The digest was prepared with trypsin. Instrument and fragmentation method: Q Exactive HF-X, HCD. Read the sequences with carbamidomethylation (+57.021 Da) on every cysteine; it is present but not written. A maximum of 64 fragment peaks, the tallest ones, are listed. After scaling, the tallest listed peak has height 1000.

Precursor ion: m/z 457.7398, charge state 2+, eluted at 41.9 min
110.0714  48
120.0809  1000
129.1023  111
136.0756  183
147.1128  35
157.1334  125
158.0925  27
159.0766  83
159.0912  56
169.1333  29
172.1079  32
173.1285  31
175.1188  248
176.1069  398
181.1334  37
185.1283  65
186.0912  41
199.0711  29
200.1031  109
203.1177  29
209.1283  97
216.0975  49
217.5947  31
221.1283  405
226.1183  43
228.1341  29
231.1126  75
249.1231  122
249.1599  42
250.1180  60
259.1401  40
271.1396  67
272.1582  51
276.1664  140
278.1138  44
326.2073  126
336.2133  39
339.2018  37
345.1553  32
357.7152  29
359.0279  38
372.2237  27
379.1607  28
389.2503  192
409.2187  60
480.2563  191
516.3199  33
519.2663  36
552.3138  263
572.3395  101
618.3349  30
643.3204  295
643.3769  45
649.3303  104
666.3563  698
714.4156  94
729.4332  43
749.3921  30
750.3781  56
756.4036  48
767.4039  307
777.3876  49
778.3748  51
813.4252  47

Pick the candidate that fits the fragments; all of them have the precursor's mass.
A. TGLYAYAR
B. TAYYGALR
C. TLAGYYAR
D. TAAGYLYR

The answer is A. b and y ions matched in the spectrum: 8 for A, 2 for B, 3 for C and 2 for D.

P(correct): 99%
Fragment matches: 643.3204 (y5), 175.1188 (y1), 480.2563 (y4), 136.0756 (immonium Y), 159.0766 (b2), 409.2187 (y3), 272.1582 (b3), 756.4036 (y6), 813.4252 (y7), 158.0925 (y1-NH3)